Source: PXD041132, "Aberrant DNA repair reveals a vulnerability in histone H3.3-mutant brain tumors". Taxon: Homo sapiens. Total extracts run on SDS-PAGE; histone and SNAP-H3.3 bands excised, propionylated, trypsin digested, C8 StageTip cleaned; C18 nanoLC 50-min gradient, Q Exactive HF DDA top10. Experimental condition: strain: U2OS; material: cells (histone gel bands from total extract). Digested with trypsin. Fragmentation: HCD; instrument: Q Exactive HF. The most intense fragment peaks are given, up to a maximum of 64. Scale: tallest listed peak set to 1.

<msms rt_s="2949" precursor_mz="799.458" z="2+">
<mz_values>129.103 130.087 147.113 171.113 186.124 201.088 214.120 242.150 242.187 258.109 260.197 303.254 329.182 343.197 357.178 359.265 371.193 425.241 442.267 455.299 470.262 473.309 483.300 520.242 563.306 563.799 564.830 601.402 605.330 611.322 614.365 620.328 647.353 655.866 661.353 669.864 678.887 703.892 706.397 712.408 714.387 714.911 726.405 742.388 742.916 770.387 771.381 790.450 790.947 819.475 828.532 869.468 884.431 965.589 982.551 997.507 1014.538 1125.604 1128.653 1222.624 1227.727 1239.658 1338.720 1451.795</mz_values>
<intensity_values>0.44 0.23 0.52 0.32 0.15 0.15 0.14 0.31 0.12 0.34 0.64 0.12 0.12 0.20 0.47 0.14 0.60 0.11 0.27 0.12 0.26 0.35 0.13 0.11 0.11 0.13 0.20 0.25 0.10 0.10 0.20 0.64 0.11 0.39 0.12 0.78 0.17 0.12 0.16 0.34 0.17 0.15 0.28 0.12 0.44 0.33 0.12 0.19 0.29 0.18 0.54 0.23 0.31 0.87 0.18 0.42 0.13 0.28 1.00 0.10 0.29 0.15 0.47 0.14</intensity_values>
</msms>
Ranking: {"IGAEVYHNLKNVIK": 0.99}
Mods: none
Calculated monoisotopic mass: 1596.8988 Da
Bond coverage: 13 of 13
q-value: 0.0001
What each peak is: 129.10 y1-H2O; 130.09 y1-NH3; 147.11 y1; 171.11 b2; 186.12 int. NV-CO; 201.09 int. AE; 214.12 int. NV; 242.15 b3; 242.19 y2-H2O; 258.11 int. GAE; 260.20 y2; 343.20 a4; 357.18 int. GAEV; 359.27 y3; 371.19 b4; 442.27 a5; 455.30 y4-H2O; 470.26 b5; 473.31 y4; 483.30 y8 2+; 563.31 b10 2+; 564.83 y9 2+; 601.40 y5; 611.32 b11-H2O 2+; 614.37 y10 2+; 620.33 b11 2+; 661.35 b12-NH3 2+; 669.86 b12 2+; 678.89 y11 2+; 726.41 b13 2+; 742.39 a7; 742.92 y13 2+; 770.39 b7; 790.45 precursor-H2O 2+; 790.95 precursor-NH3 2+; 828.53 y7; 884.43 b8; 965.59 y8; 997.51 b9; 1125.60 b10; 1128.65 y9; 1222.62 b11-NH3; 1227.73 y10; 1239.66 b11; 1338.72 b12; 1451.80 b13